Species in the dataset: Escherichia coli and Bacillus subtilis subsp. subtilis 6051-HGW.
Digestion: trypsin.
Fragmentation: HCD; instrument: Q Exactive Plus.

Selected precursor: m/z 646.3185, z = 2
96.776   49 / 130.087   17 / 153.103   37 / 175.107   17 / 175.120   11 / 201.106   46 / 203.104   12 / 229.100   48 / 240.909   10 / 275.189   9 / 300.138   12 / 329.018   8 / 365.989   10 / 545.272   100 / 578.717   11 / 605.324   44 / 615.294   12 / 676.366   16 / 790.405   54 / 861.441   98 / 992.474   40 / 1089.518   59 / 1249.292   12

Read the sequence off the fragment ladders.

The precursor is at m/z 646.3185, its charge is 2+, and its neutral mass is 1290.622 Da.

Reading the y ions from the C-terminus, with water plus a proton (19.018) as the start:
y1 175.120: +156.102 = R
y? 605.324: +430.204 = a stretch of undetermined residues
y? 676.366: +71.042 = A
y? 790.405: +114.039 = N
y? 861.441: +71.036 = A
y? 992.474: +131.033 = M
y? 1089.518: +97.044 = P
Last y -> MH+ (whole peptide): 202.11 = maybe T + T

That gives {202.11}PMANA{430.204}R; these steps do not settle the rest.

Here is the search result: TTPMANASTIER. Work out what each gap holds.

202.11 = TT (calculated 202.095)
430.204 = STIE (calculated 430.206)
Calculated mass 1290.624 Da; observed 1290.622 Da.

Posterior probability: 99%
What each peak is:
ion	m/z
y1	175.120
y5	605.324
y6	676.366
y7	790.405
y8	861.441
y9	992.474
y10	1089.518
y10^2	545.272
b2	203.104
a2	175.107
PM-CO internal	201.106
PM internal	229.100
PMA internal	300.138